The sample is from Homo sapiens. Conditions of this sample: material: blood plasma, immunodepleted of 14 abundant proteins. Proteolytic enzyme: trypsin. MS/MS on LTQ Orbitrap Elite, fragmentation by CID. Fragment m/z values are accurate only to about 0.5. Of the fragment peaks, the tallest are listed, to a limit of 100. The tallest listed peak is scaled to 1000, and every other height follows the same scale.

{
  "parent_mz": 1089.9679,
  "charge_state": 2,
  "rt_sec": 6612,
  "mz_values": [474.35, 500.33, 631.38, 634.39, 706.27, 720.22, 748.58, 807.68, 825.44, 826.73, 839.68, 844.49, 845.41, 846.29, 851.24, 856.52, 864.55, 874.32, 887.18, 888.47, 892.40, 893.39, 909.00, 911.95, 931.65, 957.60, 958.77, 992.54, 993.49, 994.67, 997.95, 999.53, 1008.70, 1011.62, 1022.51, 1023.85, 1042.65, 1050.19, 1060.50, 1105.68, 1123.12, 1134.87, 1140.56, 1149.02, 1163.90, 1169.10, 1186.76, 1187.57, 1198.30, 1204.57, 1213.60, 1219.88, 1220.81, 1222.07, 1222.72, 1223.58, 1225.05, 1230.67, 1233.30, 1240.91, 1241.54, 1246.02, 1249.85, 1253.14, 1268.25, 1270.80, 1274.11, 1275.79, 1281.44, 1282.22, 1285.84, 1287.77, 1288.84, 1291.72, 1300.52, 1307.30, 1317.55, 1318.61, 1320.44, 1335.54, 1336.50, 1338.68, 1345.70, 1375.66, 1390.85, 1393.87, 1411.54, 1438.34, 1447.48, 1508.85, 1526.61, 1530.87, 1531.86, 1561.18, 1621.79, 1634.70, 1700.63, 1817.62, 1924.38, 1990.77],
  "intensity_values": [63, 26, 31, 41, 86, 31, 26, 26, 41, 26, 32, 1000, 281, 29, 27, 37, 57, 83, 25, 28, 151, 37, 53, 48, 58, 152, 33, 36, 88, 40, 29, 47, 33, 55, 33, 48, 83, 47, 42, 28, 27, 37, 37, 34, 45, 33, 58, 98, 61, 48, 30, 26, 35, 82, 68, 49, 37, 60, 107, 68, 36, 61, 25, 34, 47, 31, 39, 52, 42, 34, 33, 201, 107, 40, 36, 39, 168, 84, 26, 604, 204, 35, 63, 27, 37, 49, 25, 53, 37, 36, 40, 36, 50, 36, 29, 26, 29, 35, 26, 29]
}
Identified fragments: 474.35 y4, 634.39 y5, 844.49 y7, 957.60 y8, 1186.76 y10, 1287.77 y11, 1530.87 y13, 706.27 b6, 892.40 b7, 993.49 b8, 1335.54 b11, 631.38 b5-H2O, 874.32 b7-H2O, 1317.55 b11-H2O, 845.41 y7 13C, 893.39 b7 13C, 958.77 y8 13C, 994.67 b8 13C, 1288.84 y11 13C, 1318.61 b11-H2O 13C, 1336.50 b11 13C
Likeliest peptide: [Formyl]-EC[Carbamidomethyl]DTDGWTNDIPIC[Carbamidomethyl]EVVK (85%)
Mods: formylation on the N-terminus, carbamidomethylation on C2 and carbamidomethylation on C14
Molecular formula: C91H139N23O35S2
Theoretical neutral mass: 2177.9245 Da
Intensity explained: 52%
Bonds covered: 8 of 17
Protein: Complement factor H (CFH, P08603)
Protein positions: 128-145
Neutral mass: 2177.921 Da
Order not fixed by the main ion series: E1-D5, N9-D10, P12-I13, E15-K18